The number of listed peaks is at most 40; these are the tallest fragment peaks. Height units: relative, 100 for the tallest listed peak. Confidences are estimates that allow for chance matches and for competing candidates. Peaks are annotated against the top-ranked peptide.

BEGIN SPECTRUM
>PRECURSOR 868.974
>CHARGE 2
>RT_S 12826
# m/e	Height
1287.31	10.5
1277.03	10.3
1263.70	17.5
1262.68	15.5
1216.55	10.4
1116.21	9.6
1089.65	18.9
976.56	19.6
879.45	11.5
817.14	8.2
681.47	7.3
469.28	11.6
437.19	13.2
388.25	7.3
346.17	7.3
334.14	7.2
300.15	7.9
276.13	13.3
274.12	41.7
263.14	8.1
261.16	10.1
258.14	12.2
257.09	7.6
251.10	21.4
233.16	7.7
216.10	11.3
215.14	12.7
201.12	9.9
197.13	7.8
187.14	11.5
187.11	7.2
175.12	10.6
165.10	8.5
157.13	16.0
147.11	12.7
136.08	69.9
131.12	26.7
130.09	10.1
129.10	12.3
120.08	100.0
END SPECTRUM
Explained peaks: 147.11 = y1+ +K; 976.56 = y9+; 1089.65 = y10+ +L; 334.14 = b3+ +DAF; 129.10 = y1-H2O+; 130.09 = y1-NH3+; 120.08 = imm(F)
Likeliest peptide: DAFQSVLSTIQTVLSK
Probability correct: 90%
Formula: C77H129N19O26 | Monoisotopic mass: 1735.9356 Da | Bonds covered: 4 of 15 | Neutral mass: 1735.933 Da | Stretches of unproven order: D1-F3, Q4-V6, S8-S15

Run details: In terms of species, the sample is from Schistosoma mansoni. Experimental condition: material: male posterior third (back end); time: adult, 45 days after mouse infection; sex: male. Digestion protease: trypsin.